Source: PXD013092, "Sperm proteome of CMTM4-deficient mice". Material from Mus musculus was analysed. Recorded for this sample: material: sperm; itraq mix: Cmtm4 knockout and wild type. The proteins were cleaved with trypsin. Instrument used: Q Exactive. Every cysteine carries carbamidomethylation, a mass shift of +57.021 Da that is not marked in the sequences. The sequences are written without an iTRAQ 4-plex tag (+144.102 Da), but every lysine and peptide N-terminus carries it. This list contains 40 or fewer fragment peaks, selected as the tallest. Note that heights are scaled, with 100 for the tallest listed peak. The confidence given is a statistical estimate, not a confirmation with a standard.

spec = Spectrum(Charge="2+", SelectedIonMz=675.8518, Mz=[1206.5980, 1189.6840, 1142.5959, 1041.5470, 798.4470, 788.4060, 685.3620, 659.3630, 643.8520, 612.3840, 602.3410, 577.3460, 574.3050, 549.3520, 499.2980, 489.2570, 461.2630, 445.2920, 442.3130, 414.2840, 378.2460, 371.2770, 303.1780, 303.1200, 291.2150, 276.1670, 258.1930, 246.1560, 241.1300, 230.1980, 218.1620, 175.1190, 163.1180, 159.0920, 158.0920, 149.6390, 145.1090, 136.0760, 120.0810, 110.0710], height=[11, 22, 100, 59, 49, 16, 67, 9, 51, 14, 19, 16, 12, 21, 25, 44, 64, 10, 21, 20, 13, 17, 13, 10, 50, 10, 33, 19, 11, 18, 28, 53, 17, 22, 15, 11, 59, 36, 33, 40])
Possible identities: {"TGWIGELGAM[Oxidation]R": 0.99}
Mods: oxidation on M10
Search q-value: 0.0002
Source protein: L-amino-acid oxidase (Il4i1, O09046)
Measured neutral mass: 1349.689 Da
Order taken from the database: L7-M10
Fragment assignments:
- 175.1190: y1 +R
- 246.1560: b1 +T
- 303.1780: b2 +G
- 489.2570: b3 +W
- 602.3410: b4 +I
- 659.3630: b5 +G
- 788.4060: b6 +E
- 158.0920: y1-NH3
- 499.2980: y5-CH4SO
- 685.3620: y7-CH4SO
- 798.4470: y8-CH4SO
- 1041.5470: y10-CH4SO
- 218.1620: a1
- 461.2630: a3
- 643.8520: p-CH4SO^2+
- 159.0920: imm(W)
- 145.1090: whole tag